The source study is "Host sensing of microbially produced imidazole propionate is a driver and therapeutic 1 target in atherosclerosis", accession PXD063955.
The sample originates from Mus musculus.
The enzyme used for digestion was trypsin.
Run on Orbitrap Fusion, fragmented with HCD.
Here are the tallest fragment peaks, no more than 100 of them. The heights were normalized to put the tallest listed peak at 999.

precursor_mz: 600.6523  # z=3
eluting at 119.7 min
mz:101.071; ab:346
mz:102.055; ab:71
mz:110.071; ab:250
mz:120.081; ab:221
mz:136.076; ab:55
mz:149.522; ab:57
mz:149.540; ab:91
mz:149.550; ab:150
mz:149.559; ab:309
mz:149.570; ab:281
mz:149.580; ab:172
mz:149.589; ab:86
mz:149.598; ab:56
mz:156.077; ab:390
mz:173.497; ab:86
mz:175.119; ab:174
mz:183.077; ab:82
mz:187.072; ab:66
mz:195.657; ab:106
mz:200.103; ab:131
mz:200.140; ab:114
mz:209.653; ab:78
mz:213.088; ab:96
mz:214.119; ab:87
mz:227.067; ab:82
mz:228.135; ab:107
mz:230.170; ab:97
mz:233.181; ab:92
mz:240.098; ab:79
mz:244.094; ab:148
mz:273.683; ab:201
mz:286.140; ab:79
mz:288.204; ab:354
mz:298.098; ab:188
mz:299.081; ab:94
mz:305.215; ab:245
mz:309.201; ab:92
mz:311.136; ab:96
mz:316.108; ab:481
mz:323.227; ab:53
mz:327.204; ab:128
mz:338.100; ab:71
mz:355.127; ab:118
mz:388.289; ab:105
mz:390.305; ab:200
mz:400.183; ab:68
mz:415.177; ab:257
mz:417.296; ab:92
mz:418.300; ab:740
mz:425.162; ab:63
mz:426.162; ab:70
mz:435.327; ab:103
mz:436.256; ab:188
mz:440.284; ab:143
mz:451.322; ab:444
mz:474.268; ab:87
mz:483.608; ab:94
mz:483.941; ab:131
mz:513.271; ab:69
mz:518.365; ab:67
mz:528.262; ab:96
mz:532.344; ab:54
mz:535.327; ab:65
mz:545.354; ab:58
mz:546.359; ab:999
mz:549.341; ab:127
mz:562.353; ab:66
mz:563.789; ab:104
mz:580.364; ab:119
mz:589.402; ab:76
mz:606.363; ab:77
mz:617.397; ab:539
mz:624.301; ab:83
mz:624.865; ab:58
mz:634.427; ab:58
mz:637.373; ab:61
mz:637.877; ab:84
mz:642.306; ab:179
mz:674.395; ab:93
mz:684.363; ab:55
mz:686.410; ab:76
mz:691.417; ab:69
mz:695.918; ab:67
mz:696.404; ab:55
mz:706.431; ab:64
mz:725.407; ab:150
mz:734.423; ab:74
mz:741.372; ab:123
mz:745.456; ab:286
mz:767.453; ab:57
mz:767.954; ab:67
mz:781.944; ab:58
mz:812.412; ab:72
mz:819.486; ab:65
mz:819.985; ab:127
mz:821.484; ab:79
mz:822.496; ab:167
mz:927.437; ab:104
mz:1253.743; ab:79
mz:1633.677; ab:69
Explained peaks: 156.077 y1; 316.108 y2; 415.177 y3; 528.262 y4; 642.306 y5; 741.372 y6; 812.412 y7; 927.437 y8; 418.300 b1; 546.359 b2; 617.397 b3; 745.456 b4; 298.098 y2-H2O; 390.305 a1; 518.365 a2; 589.402 a3; 286.140 internal DAV; 327.204 internal VNI; 400.183 internal DAVN; 101.071 Q immonium; 110.071 H immonium; 305.215 intact tag
Putative IDs:
#1 (tmtpro)-LQAQQDAVNIVC(cam)H - 99%
Modified residues: a TMTpro tag on the N-terminus and carbamidomethylation on C12
Matched intensity: 42%
Cleavages seen: 12 of 12
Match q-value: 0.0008
Peptide ends: one end was not made by the enzyme